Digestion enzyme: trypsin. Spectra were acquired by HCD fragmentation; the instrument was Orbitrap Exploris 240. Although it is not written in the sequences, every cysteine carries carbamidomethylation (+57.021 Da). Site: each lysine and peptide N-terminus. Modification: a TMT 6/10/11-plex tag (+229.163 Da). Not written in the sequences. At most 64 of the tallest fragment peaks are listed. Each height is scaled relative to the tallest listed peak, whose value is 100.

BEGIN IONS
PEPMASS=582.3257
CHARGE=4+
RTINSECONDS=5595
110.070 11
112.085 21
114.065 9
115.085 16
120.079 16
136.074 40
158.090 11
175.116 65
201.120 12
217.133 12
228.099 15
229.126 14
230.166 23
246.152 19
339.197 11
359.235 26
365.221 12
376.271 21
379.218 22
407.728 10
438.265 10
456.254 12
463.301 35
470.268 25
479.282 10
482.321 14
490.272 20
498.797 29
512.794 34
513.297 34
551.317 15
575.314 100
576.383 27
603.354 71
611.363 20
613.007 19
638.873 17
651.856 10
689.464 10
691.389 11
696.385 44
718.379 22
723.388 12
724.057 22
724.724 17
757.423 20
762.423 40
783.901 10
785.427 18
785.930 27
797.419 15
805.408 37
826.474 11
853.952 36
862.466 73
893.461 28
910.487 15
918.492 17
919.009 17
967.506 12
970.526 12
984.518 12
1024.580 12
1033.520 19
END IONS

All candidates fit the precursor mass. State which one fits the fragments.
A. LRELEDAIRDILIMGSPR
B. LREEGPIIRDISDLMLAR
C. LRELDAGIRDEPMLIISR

B = LREEGPIIRDISDLMLAR.

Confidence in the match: 99%
Peak identities: 175.116 = y1, 246.152 = y2, 359.235 = y3, 490.272 = y4, 603.354 = y5, 718.379 = y6, 805.408 = y7, 918.492 = y8, 1033.520 = y9, 651.856 = y11^2, 785.427 = y14^2, 757.423 = b4, 379.218 = b4^2, 407.728 = b5^2, 456.254 = b6^2, 1024.580 = b7, 512.794 = b7^2, 470.268 = b10^3, 862.466 = b13^2, 575.314 = b13^3, 919.009 = b14^2, 613.007 = b14^3, 984.518 = b15^2, 158.090 = y1-NH3, 229.126 = y2-NH3, 482.321 = b2-NH3, 611.363 = b3-NH3, 797.419 = b5-NH3, 638.873 = b9-NH3^2, 696.385 = b10-NH3^2, 853.952 = b13-NH3^2, 910.487 = b14-NH3^2, 201.120 = internal-IS, 112.085 = immonium R-NH3, 230.166 = whole tag, 513.297 = b7^2 isotope, 785.930 = y14^2 isotope